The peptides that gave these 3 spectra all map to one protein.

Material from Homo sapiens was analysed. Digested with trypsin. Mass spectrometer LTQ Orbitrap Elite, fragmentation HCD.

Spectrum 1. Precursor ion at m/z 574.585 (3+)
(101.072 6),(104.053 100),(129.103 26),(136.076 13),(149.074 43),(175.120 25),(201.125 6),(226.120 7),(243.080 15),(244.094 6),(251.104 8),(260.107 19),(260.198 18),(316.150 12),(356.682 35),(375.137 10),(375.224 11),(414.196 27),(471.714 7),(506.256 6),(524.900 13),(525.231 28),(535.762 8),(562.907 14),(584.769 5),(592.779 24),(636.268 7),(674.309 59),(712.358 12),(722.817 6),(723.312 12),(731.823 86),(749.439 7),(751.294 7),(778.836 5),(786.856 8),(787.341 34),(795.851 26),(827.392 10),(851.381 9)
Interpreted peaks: 175.120 -> y1, 712.358 -> y5, 356.682 -> y5 2+, 827.392 -> y6, 414.196 -> y6 2+, 471.714 -> y7 2+, 535.762 -> y8 2+, 592.779 -> y9 2+, 674.309 -> y10 2+, 731.823 -> y11 2+, 795.851 -> y12 2+, 260.107 -> b2, 375.137 -> b3, 722.817 -> y11-H2O 2+, 723.312 -> y11-NH3 2+, 786.856 -> y12-H2O 2+, 787.341 -> y12-NH3 2+, 243.080 -> b2-NH3, 244.094 -> QD internal, 251.104 -> SY internal, 101.072 -> imm Q, 104.053 -> imm M, 136.076 -> imm Y
Possible sequences:
1) MQDYNKDDMSYRR (almost certain, 99%)

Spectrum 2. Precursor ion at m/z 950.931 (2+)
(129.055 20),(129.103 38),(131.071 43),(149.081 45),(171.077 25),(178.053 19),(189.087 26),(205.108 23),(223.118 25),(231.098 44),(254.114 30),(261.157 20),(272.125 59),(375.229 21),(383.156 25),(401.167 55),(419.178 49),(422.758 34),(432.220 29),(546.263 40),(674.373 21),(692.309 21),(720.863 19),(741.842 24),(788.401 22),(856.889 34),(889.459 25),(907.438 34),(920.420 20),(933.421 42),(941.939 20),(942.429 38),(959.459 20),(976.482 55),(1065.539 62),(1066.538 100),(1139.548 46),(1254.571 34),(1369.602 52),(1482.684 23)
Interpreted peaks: 261.157 -> y2, 432.220 -> y4, 546.263 -> y5, 788.401 -> y7, 976.482 -> y9, 1139.548 -> y10, 1254.571 -> y11, 1369.602 -> y12, 1482.684 -> y13, 741.842 -> y13 2+, 856.889 -> y15 2+, 189.087 -> b2, 419.178 -> b4, 129.103 -> y1-H2O, 959.459 -> y9-NH3, 171.077 -> b2-H2O, 272.125 -> b3-H2O, 401.167 -> b4-H2O, 231.098 -> TE internal
Possible sequences:
1) STTELDDYSTNKNGNNK (almost certain, 99%)

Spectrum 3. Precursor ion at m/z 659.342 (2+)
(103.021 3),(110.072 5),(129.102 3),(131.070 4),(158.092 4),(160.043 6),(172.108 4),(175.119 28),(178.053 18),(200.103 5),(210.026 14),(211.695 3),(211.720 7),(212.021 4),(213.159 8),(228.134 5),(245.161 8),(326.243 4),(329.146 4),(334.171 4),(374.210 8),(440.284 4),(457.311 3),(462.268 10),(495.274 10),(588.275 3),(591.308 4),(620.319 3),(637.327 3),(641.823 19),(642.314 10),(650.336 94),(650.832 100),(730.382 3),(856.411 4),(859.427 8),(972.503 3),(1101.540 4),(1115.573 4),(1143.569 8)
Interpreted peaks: 175.119 -> y1, 462.268 -> y4, 591.308 -> y5, 374.210 -> y6 2+, 495.274 -> y8 2+, 200.103 -> b2, 329.146 -> b3, 856.411 -> b7, 1143.569 -> b10, 158.092 -> y1-NH3, 730.382 -> y6-NH3, 859.427 -> y7-NH3, 972.503 -> y8-NH3, 1101.540 -> y9-NH3, 172.108 -> a2, 1115.573 -> a10, 650.336 -> parent-H2O 2+, 650.832 -> parent-NH3 2+
Possible sequences:
1) QAEIERETSVR (almost certain, 99%)

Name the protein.
LIM domain only protein 7 (LMO7, Q8WWI1).